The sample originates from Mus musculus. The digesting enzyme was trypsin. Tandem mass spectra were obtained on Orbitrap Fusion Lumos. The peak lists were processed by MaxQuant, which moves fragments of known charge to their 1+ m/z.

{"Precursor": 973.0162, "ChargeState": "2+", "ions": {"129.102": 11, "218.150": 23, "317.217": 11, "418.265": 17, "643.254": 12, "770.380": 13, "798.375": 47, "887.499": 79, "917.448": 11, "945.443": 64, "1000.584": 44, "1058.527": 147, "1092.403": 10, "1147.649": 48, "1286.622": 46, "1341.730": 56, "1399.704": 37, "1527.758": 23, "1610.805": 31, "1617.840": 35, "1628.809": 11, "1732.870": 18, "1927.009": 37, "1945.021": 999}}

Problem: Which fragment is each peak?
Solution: 1945.021: p, 1058.527: b8, 887.499: y8, 945.443: b7, 1341.730: y11, 1147.649: y10, 798.375: b6, 1286.622: b10, 1000.584: y9, 1399.704: b11, 1617.840: y13, 1610.805: b13-H2O, 218.150: y2, 1527.758: b12, 1732.870: y14, 418.265: y4, 770.380: a6, 1628.809: b13, 129.102: y1-H2O, 317.217: y3, 917.448: a7

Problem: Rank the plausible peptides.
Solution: VLDFEH(cam)FLPMLQTVAK (90%)

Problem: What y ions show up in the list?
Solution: y2, y3, y4, y8, y9, y10, y11, y13 and y14.